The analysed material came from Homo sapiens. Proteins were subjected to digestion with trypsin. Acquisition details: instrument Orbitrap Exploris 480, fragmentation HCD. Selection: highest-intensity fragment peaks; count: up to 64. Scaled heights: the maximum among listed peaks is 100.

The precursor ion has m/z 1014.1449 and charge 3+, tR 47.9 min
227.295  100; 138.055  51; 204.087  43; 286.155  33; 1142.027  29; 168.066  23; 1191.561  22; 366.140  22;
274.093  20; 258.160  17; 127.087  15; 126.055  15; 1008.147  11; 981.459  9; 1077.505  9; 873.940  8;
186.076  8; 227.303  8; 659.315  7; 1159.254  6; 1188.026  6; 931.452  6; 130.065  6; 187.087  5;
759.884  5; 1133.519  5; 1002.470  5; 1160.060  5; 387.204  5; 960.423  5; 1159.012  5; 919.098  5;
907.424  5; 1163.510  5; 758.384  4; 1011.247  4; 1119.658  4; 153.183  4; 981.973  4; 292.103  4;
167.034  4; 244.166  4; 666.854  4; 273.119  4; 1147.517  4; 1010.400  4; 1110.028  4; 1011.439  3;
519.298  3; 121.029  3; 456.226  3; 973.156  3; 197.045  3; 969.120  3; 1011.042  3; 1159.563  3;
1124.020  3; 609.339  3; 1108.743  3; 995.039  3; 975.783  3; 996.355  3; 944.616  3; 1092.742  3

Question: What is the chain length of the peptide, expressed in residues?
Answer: 26 residues in total.

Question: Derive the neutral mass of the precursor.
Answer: Evaluating 3 × (m/z − 1.00728) gives 3039.413 Da.

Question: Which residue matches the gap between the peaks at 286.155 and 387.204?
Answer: With a residue mass of 101.048, threonine (T) matches the gap of 101.049.

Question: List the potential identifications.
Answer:
#1 VWTSGQVEEYDLDADDINSRVEM[Oxidation]KPK, 0.99

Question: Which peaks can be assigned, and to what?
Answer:
m/z 244.166: y2
m/z 258.160: a2
m/z 273.119: internal-SGQ
m/z 286.155: b2
m/z 387.204: b3
m/z 456.226: b4-H2O
m/z 519.298: y4
m/z 609.339: y10²⁺
m/z 659.315: b6
m/z 666.854: y11²⁺
m/z 758.384: b7
m/z 759.884: y13²⁺
m/z 873.940: y15²⁺
m/z 919.098: y24³⁺
m/z 931.452: y16²⁺
m/z 1008.147: p-H2O³⁺
m/z 1077.505: y18²⁺
m/z 1110.028: y19-CH4SO²⁺
m/z 1133.519: y19-NH3²⁺
m/z 1142.027: y19²⁺
m/z 1147.517: b20²⁺
m/z 1159.563: y20-CH4SO²⁺
m/z 1160.060: y20-CH4SO²⁺ iso1
m/z 1191.561: y20²⁺